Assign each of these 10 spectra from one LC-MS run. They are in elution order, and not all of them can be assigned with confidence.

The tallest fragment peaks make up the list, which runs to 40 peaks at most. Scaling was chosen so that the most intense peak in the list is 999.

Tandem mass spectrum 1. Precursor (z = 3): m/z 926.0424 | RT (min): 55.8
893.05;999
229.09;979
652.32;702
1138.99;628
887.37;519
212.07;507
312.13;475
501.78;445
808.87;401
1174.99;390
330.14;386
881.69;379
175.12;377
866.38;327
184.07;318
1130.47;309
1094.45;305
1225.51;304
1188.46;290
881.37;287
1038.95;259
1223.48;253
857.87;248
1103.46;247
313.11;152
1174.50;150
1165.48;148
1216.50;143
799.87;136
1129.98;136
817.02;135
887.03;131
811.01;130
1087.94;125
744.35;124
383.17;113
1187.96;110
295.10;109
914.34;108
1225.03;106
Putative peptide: NNTAAETEDDES[+79.9663]DGEDRGGGTSGVRR picked at isotope +1 (90%)
Annotated peaks:
mz,ion
893.05,precursor-H3PO4+++
229.09,b2
652.32,y13++
1138.99,y22-H3PO4++
212.07,b2-NH3
312.13,b3-H2O
501.78,y10++
808.87,y16-H3PO4++
1174.99,y23-H3PO4++ isotope
330.14,b3
175.12,y1
866.38,y17-H3PO4++
1188.46,y22++ isotope
1038.95,y20-H3PO4++
1223.48,y23++
857.87,y16++
1103.46,y21-H3PO4++
313.11,b3-NH3
1174.50,y23-H3PO4++
744.35,y15-H3PO4++
383.17,b4-H2O
1187.96,y22++
1225.03,y24-H3PO4++

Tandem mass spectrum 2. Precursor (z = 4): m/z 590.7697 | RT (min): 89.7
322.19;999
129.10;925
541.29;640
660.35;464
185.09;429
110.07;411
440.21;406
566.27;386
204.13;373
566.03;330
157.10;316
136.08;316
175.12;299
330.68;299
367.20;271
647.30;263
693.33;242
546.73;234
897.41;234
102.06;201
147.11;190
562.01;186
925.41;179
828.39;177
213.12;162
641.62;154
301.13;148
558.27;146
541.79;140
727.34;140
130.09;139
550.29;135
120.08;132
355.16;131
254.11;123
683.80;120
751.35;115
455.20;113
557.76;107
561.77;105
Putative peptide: RRS[+79.9663]DEFRPQNYHQQDFR picked at isotope +1 (50%); alternatively RRSDEFRPQNY[+79.9663]HQQDFR picked at isotope +1 (15%); alternatively something else (35%)
The doubt is over which residue is modified.
Annotated peaks (first sequence):
mz,ion
322.19,y2
110.07,Imm-H
566.27,precursor-H3PO4++++ isotope
566.03,precursor-H3PO4++++
136.08,Imm-Y
175.12,y1
693.33,y5
102.06,Imm-E
641.62,b14+++
120.08,Imm-F
683.80,b10++

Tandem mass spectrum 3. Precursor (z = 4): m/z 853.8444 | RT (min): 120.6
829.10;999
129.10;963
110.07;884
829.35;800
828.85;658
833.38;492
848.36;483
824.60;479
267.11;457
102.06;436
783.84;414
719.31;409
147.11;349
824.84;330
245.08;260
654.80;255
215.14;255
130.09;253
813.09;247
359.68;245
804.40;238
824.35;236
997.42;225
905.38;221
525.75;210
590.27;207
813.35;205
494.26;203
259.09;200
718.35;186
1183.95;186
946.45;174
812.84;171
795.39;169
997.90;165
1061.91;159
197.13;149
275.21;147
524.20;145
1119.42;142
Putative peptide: HEEQQRELEEEEENS[+79.9663]DEDELDSHTM[+15.9949]VK picked at isotope +2 (98%)
Annotated peaks:
mz,ion
129.10,y1-H2O
110.07,Imm-H
828.85,precursor-H3PO4++++
833.38,y7
848.36,b13++
267.11,b2
102.06,Imm-E
783.84,b12++
719.31,b11++
147.11,y1
245.08,int DE
654.80,b10++
130.09,y1-NH3
359.68,y6++
905.38,b14++
525.75,b8++
590.27,b9++
494.26,y4
259.09,int EE
718.35,y6
1183.95,b19-H3PO4++

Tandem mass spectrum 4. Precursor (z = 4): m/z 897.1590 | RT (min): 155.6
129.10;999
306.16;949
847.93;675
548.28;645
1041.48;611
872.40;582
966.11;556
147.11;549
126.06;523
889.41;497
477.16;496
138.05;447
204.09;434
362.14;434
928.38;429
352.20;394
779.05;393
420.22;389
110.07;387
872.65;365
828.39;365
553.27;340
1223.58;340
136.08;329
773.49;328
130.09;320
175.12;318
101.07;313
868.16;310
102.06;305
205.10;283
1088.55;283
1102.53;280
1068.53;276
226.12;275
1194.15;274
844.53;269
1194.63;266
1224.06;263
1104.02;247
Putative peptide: TLHC[+57.0215]EGTEINSDDEQES[+79.9663]KEVEETATAKNVLK picked at isotope +1 (25%); alternatively TLHC[+57.0215]EGTEINS[+79.9663]DDEQESKEVEETATAKNVLK picked at isotope +1 (25%); alternatively TLHC[+57.0215]EGTEINSDDEQESKEVEET[+79.9663]ATAKNVLK picked at isotope +1 (10%); alternatively something else (40%)
The doubt is over which residue is modified.
Annotated peaks (first sequence):
mz,ion
129.10,y1-H2O
1041.48,b9
872.40,precursor-H3PO4++++
147.11,y1
928.38,b8
352.20,b3
110.07,Imm-H
872.65,precursor-H3PO4++++ isotope
1223.58,y22-H3PO4++
773.49,y7
130.09,y1-NH3
101.07,Imm-Q
102.06,Imm-E
844.53,y8

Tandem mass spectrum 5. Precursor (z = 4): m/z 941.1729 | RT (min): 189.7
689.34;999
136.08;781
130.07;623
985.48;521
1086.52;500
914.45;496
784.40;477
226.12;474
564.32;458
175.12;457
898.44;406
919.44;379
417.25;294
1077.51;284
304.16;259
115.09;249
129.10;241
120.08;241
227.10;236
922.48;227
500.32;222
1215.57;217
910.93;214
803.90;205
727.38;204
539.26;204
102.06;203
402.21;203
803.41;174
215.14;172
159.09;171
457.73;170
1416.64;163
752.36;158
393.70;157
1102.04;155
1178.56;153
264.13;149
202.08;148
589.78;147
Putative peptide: RPYTGNPQYTYNNWS[+79.9663]PPVQSNETSNGYFLER picked at isotope +2 (90%)
Annotated peaks:
mz,ion
689.34,b6
136.08,Imm-Y
985.48,y8
1086.52,y9
914.45,b8
784.40,y6
226.12,int PQ
564.32,y4
175.12,y1
898.44,y7
919.44,y16++
417.25,y3
1077.51,b9
304.16,y2
120.08,Imm-F
1215.57,y10
910.93,y16-NH3++
727.38,y5
539.26,b9++
102.06,Imm-E
159.09,Imm-W
457.73,b8++
1416.64,y12
393.70,b7++
1178.56,b10
202.08,int SN
589.78,b10++

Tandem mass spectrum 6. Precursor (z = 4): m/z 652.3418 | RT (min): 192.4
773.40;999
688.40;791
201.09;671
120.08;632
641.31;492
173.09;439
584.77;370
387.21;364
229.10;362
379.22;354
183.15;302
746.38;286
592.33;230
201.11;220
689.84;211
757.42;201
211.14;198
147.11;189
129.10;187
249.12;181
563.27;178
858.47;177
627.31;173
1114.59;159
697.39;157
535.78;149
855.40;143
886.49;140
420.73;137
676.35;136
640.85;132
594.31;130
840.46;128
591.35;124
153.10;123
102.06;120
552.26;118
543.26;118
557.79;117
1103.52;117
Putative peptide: S[+79.9663]KLSRQSATEIPLPMLPLADTEK picked at isotope +1 (40%); alternatively SKLS[+79.9663]RQSATEIPLPMLPLADTEK picked at isotope +1 (30%); alternatively SKLSRQS[+79.9663]ATEIPLPMLPLADTEK picked at isotope +1 (15%); alternatively SKLSRQSAT[+79.9663]EIPLPMLPLADTEK picked at isotope +1 (5%)
The doubt is over which residue is modified.
Annotated peaks (first sequence):
mz,ion
773.40,y7
641.31,b11++
173.09,int AT
584.77,b10++
387.21,y7++
229.10,int PM
183.15,int IP-CO
746.38,b13++
592.33,b11-H3PO4++
201.11,int PM-CO
689.84,b12++
211.14,int IP
147.11,y1
129.10,y1-H2O
563.27,y5
697.39,b13-H3PO4++
535.78,b10-H3PO4++
886.49,y8
420.73,b8-H3PO4++
676.35,y6
640.85,b12-H3PO4++
840.46,b8-H3PO4
102.06,Imm-E
557.79,y10++

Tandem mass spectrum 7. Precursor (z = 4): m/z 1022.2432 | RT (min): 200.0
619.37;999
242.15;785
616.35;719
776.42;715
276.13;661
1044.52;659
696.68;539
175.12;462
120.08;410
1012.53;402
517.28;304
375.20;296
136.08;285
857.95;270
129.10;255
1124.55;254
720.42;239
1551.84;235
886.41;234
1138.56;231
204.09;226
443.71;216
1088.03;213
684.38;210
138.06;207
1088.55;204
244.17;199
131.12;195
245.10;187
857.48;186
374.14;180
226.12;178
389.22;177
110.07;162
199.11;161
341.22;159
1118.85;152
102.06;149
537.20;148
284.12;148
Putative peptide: LQFQVPEGLC[+57.0215]ASS[+79.9663]PTLTSPM[+15.9949]EYPSPVNSLHTPPLHR picked at isotope +2 (65%); alternatively LQFQVPEGLC[+57.0215]AS[+79.9663]SPTLTSPM[+15.9949]EYPSPVNSLHTPPLHR picked at isotope +2 (15%); alternatively LQFQVPEGLC[+57.0215]ASSPT[+79.9663]LTSPM[+15.9949]EYPSPVNSLHTPPLHR picked at isotope +2 (5%)
The doubt is over which residue is modified.
Annotated peaks (first sequence):
mz,ion
619.37,y5
242.15,b2
616.35,b5
776.42,y14++
276.13,int QF
1044.52,y18++
696.68,y18+++
175.12,y1
120.08,Imm-F
517.28,b4
375.20,int FQV
136.08,Imm-Y
857.95,y15++
720.42,y6
1551.84,y14
1138.56,y20++
1088.03,y19++
684.38,y12++
245.10,int PM[+15.9949]
857.48,y7
374.14,int PM[+15.9949]E
389.22,b3
110.07,Imm-H
199.11,int PT
102.06,Imm-E
284.12,int PEG

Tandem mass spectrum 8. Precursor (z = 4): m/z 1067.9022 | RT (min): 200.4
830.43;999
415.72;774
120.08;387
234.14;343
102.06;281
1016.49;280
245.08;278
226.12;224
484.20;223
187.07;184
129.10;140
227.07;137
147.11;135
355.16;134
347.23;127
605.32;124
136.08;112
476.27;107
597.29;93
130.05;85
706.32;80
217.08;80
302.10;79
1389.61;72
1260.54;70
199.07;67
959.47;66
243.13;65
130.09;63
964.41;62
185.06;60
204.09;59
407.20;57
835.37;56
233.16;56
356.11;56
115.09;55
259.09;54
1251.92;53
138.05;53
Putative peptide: QREYEEEDDDDDEYDS[+79.9663]EMEDFIEDEGEPQEEISK picked at isotope +2 (80%); alternatively QREYEEEDDDDDEY[+79.9663]DSEMEDFIEDEGEPQEEISK picked at isotope +2 (10%)
The doubt is over which residue is modified.
Annotated peaks (first sequence):
mz,ion
830.43,y7
415.72,y7++
120.08,Imm-F
234.14,y2
102.06,Imm-E
1016.49,y9
245.08,int ED
226.12,int PQ
484.20,int EPQE
187.07,int EG
129.10,y1-H2O
227.07,int ED-H2O
147.11,y1
355.16,int EPQ
347.23,y3
605.32,y5
136.08,Imm-Y
476.27,y4
597.29,int PQEEI
706.32,b5
217.08,int ED-CO
302.10,int DEG
1389.61,y12
959.47,y8
243.13,int IE
130.09,y1-NH3
964.41,b7
407.20,y7-NH3++
259.09,int EE

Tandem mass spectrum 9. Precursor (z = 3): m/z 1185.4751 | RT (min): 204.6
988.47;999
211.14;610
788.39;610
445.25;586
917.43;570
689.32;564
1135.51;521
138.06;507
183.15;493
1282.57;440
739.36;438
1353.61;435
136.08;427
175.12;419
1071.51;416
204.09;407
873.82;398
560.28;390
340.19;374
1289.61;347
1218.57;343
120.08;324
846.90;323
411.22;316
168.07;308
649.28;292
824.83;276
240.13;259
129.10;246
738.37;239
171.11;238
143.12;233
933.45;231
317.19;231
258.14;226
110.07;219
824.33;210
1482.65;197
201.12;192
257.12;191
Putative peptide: QQFHSKPVDS[+79.9663]DS[+79.9663]DDDPLEAFM[+15.9949]AEVEDQAAR picked at isotope +1 (60%); alternatively QQFHS[+79.9663]KPVDS[+79.9663]DSDDDPLEAFM[+15.9949]AEVEDQAAR picked at isotope +1 (20%); alternatively QQFHS[+79.9663]KPVDSDS[+79.9663]DDDPLEAFM[+15.9949]AEVEDQAAR picked at isotope +1 (15%)
The doubt is over which residue is modified.
Annotated peaks (first sequence):
mz,ion
988.47,y9
211.14,int PL
788.39,y7
445.25,y4
917.43,y8
689.32,y6
1135.51,y10
183.15,int PL-CO
1282.57,y11
739.36,b6-NH3
1353.61,y12
175.12,y1
1071.51,y10-CH4SO
560.28,y5
340.19,int PLE
1289.61,y12-CH4SO
1218.57,y11-CH4SO
120.08,Imm-F
846.90,y15++
411.22,int PLEA
738.37,b6-H2O
317.19,y3
110.07,Imm-H
1482.65,y13
257.12,b2

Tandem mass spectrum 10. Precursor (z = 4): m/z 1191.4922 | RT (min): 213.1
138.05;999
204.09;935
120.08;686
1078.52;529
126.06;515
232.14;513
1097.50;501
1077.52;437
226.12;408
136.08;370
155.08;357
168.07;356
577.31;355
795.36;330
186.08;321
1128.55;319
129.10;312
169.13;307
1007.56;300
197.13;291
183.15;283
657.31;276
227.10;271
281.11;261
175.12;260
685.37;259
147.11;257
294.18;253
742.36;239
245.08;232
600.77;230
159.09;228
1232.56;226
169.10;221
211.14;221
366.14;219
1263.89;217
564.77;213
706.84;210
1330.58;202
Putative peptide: IGDEYAEDS[+79.9663]S[+79.9663]DEEDIRNTVGNVPLEWYDDFPHVGYDLDGR picked at isotope +1 (20%); alternatively IGDEY[+79.9663]AEDS[+79.9663]SDEEDIRNTVGNVPLEWYDDFPHVGYDLDGR picked at isotope +1 (10%); alternatively IGDEYAEDS[+79.9663]SDEEDIRNT[+79.9663]VGNVPLEWYDDFPHVGYDLDGR picked at isotope +1 (10%); alternatively IGDEY[+79.9663]AEDSS[+79.9663]DEEDIRNTVGNVPLEWYDDFPHVGYDLDGR picked at isotope +1 (5%); alternatively something else (55%)
The doubt is over which residue is modified.
Annotated peaks (first sequence):
mz,ion
120.08,Imm-F
232.14,y2
1097.50,y18++
136.08,Imm-Y
795.36,y7
1128.55,y10
175.12,y1
159.09,Imm-W
1232.56,y21++
564.77,y10++

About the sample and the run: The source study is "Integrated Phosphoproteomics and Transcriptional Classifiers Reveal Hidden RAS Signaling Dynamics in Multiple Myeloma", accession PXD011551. Species of origin: Homo sapiens. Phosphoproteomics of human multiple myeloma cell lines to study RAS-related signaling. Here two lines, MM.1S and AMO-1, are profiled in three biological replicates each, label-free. Sample conditions: health: multiple myeloma; strain: MM.1S; extract: phosphopeptide enrichment (Fe3+-IMAC). Enzymatic digestion was performed using trypsin. Instrument: Q Exactive Plus, HCD.